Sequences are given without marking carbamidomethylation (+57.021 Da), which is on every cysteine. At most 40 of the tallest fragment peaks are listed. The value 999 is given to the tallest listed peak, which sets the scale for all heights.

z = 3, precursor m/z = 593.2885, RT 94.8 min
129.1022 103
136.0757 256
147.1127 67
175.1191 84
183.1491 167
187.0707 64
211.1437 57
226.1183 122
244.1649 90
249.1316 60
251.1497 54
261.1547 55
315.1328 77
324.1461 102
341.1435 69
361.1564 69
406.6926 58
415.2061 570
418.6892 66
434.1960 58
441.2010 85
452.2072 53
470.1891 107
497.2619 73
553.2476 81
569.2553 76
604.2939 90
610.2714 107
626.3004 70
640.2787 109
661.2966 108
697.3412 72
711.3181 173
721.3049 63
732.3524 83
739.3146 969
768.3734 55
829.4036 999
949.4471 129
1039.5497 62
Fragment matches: 147.1127 y1; 261.1547 y2; 604.2939 y5; 732.3524 y6; 829.4036 y7; 415.2061 y7(2+); 1039.5497 y9; 324.1461 b2; 452.2072 b3; 553.2476 b4; 610.2714 b5; 739.3146 b6; 418.6892 b7(2+); 949.4471 b8; 129.1022 y1-18; 406.6926 y7-17(2+); 434.1960 b3-18; 721.3049 b6-18; 361.1564 b6-18(2+); 711.3181 a6; 183.1491 internal-PL-28; 187.0707 internal-GE; 211.1437 internal-PL; 226.1183 internal-PQ; 341.1435 internal-PQD; 470.1891 internal-PQDE; 569.2553 internal-PQDEV
Hits: {"HWQTGEPLPQDEVNK": "99%"}
Elemental formula: C78H116N22O26; Precursor mass error: +0.3 ppm; Neutral mass: 1776.844 Da

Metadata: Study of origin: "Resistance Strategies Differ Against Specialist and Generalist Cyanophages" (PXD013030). Conditions of this sample: organism: Synechococcus; treatment: uninfected. Proteolysis was carried out with trypsin. For these measurements the instrument was Q Exactive and fragmentation was done by HCD.